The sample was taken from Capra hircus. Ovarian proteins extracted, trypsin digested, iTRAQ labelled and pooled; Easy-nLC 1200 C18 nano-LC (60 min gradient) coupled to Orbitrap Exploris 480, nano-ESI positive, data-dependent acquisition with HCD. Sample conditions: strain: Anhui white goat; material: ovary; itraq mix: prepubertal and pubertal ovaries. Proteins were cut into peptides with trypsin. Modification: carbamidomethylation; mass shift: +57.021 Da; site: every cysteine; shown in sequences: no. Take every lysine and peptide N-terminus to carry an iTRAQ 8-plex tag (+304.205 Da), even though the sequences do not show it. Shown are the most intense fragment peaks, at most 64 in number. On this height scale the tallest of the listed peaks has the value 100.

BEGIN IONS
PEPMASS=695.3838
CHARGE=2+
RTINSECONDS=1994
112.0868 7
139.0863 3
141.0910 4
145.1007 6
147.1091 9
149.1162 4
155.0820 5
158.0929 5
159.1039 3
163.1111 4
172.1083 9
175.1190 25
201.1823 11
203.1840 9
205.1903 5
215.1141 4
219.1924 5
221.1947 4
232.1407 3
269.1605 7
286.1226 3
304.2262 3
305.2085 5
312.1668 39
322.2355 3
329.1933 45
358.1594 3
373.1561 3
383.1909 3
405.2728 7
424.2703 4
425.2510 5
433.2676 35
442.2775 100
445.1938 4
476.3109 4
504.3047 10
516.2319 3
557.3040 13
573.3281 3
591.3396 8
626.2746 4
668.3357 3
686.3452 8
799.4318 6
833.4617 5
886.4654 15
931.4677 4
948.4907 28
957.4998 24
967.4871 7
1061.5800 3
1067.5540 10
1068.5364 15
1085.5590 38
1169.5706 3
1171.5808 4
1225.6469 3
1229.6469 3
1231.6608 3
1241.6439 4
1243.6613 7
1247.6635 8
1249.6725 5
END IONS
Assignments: R-NH3 immonium (112.0868); int. PG (155.0820); y1-NH3+ (158.0929); y1+ (175.1190); y2-NH3+ (215.1141); y2+ (232.1407); y3-NH3+ (312.1668); y3+ (329.1933); int. LED (358.1594); int. DIPG (383.1909); a1+ (405.2728); y4-NH3+ (425.2510); b1+ (433.2676); y4+ (442.2775); int. SLED (445.1938); a2+ (476.3109); b2+ (504.3047); y5+ (557.3040); b3-H2O+ (573.3281); b3+ (591.3396); y6-H2O+ (668.3357); y6+ (686.3452); y7+ (799.4318); b5+ (833.4617); y8+ (886.4654); b6-NH3+ (931.4677); b6+ (948.4907); y9+ (957.4998); b7+ (1061.5800)
Interpretation: QASLEDIPGR
Reliability: 99%
Modifications: only the fixed ones
Formula: C52[13C]7H100N17[15N]O20
Error: -2.6 ppm
Bond coverage: 9 of 9
Source protein: Latexin (LXN, G1DGD9)
Species: Capra hircus
Order taken from the database: none